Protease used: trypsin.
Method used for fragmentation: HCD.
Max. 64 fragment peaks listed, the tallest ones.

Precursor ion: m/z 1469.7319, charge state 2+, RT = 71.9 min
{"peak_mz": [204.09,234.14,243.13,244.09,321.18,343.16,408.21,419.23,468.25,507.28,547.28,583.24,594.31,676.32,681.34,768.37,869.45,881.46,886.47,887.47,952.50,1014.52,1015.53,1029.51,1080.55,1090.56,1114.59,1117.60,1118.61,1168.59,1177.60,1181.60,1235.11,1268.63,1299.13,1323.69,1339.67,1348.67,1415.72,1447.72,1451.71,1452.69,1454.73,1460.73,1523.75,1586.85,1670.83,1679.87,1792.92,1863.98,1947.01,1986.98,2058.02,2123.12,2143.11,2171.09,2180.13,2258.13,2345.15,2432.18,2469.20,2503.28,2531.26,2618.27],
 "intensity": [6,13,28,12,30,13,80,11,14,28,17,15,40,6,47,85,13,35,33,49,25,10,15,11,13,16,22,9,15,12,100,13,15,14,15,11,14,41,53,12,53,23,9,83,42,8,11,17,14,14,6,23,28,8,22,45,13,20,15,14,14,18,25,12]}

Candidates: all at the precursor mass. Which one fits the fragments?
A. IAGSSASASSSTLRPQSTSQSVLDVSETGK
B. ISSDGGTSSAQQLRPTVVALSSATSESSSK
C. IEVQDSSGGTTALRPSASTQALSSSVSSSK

Which one? C, IEVQDSSGGTTALRPSASTQALSSSVSSSK. Count of matched b and y ions: 0 for A, 8 for B and 37 for C.

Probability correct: 0.99
Assigned peaks: y25(2+) = 1177.60, y8 = 768.37, precursor-18(2+) = 1460.73, y4 = 408.21, b14 = 1415.72, y7 = 681.34, b22 = 2171.09, y16 = 1523.75, y28(2+) = 1348.67, y6 = 594.31, y9 = 881.46, y3 = 321.18, b2 = 243.13, b21 = 2058.02, y5 = 507.28, b26 = 2531.26, y10 = 952.50, b20 = 1986.98, a22 = 2143.11, b23 = 2258.13, a26 = 2503.28, y17 = 1679.87, y23(2+) = 1090.56, b24 = 2345.15, y27(2+) = 1299.13, y26(2+) = 1235.11, y14 = 1339.67, y18 = 1792.92, y13 = 1268.63, y19 = 1863.98, y26 = 2469.20, b25 = 2432.18, y23 = 2180.13, y12 = 1181.60, y11 = 1080.55, int VQD = 343.16, y2 = 234.14, b27 = 2618.27, int QD = 244.09, y25-18(2+) = 1168.59, b21(2+) = 1029.51, b17 = 1670.83, y22 = 2123.12, y20-18 = 1947.01